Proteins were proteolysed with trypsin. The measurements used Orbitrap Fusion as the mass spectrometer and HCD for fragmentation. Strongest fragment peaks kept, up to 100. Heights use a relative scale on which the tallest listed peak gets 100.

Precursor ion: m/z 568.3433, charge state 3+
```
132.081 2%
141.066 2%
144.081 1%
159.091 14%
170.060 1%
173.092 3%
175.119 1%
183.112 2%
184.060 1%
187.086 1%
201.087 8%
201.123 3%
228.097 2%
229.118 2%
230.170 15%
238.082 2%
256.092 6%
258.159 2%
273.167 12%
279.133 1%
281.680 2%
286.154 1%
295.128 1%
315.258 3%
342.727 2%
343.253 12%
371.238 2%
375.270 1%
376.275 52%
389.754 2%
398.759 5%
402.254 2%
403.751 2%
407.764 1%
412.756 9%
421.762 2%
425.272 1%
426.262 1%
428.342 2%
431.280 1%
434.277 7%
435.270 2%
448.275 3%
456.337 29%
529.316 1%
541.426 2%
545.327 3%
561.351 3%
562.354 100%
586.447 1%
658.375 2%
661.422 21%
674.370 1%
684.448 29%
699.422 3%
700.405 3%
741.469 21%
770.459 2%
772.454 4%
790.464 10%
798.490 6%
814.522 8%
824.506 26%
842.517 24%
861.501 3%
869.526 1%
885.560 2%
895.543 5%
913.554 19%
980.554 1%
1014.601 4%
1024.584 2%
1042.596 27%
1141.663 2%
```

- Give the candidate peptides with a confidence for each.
  * [+229.1629]-LLIDGTAEVWK[+229.1629]: 99%

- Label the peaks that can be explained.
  {"376.275": "y1", "562.354": "y2", "281.680": "y2^2+", "661.422": "y3", "790.464": "y4", "861.501": "y5", "343.253": "b1", "456.337": "b2", "684.448": "b4", "741.469": "b5", "842.517": "b6", "913.554": "b7", "1042.596": "b8", "1141.663": "b9", "545.327": "y2-NH3", "273.167": "y2-NH3^2+", "772.454": "y4-H2O", "824.506": "b6-H2O", "895.543": "b7-H2O", "1024.584": "b8-H2O", "315.258": "a1", "428.342": "a2", "541.426": "a3", "814.522": "a6", "885.560": "a7", "1014.601": "a8", "173.092": "internal TA", "201.087": "internal AE", "201.123": "internal ID-CO", "229.118": "internal ID", "258.159": "internal VW-CO", "286.154": "internal VW", "159.091": "Imm-W", "230.170": "cleaved tag"}